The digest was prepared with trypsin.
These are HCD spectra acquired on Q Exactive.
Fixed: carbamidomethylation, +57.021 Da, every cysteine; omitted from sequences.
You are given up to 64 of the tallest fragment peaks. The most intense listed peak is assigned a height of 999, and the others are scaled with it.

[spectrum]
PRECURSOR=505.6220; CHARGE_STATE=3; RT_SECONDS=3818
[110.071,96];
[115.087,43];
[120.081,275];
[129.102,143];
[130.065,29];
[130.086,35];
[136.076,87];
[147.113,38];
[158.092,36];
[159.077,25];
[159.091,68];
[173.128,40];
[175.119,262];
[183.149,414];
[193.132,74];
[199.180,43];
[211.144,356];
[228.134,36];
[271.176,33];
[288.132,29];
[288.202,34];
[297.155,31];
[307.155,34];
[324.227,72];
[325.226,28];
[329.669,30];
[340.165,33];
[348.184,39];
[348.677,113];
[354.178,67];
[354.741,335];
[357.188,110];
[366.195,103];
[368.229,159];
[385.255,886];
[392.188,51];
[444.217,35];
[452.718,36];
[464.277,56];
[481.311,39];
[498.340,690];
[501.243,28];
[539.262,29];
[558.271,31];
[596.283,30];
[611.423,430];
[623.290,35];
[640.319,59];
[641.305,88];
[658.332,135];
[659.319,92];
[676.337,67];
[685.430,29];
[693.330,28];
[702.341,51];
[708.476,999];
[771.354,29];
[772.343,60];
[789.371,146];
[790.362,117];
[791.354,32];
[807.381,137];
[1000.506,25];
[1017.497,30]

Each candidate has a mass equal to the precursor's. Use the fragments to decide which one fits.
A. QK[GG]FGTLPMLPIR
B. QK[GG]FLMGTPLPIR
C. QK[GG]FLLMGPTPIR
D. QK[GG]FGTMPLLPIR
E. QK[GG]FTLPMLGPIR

Answer: D
Number of matched b and y ions: 6 for A, 5 for B, 4 for C, 11 for D and 4 for E.

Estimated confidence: confident, 99%
Peaks accounted for: 120.081 = immonium F; 158.092 = y1-NH3; 159.077 = int. GT; 175.119 = y1; 183.149 = int. PL-CO; 193.132 = y3^2; 211.144 = int. PL; 271.176 = y2-NH3; 288.202 = y2; 324.227 = int. PLL; 329.669 = b5-H2O^2; 354.178 = b2-NH3; 354.741 = y6^2; 368.229 = y3-NH3; 385.255 = y3; 452.718 = b7^2; 481.311 = y4-NH3; 498.340 = y4; 501.243 = b3-NH3; 558.271 = b4-NH3; 611.423 = y5; 658.332 = b5-H2O; 659.319 = b5-NH3; 676.337 = b5; 708.476 = y6; 789.371 = b6-H2O; 807.381 = b6